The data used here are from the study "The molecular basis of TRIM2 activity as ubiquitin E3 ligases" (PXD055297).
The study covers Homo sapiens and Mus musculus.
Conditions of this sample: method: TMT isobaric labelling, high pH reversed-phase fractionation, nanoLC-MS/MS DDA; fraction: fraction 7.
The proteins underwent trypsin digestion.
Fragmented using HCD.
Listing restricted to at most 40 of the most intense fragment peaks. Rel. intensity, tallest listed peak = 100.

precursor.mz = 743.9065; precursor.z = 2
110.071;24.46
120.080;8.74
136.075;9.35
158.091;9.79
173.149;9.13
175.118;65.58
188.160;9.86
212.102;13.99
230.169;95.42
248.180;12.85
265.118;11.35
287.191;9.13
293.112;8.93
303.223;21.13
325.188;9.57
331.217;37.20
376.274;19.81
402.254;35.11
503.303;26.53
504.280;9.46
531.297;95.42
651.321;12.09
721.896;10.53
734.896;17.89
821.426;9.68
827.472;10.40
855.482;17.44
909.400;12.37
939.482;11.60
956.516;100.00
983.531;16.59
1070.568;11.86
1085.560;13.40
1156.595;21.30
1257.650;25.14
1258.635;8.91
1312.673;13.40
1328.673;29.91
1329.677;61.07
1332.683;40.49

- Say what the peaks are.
  158.09: y1-NH3; 175.12: y1; 212.10: int. PN; 230.17: intact tag; 303.22: a1; 325.19: int. PNL; 331.22: b1; 402.25: b2; 503.30: a3; 504.28: y4; 531.30: b3; 734.90: prec-H2O(2+); 855.48: b6; 939.48: y8-NH3; 956.52: y8; 983.53: b7; 1070.57: b8; 1085.56: y9; 1156.60: y10

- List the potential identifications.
  [+229.1629]-TAEPNLQSLER
Est. probability: 99%
Competing matches: none in contention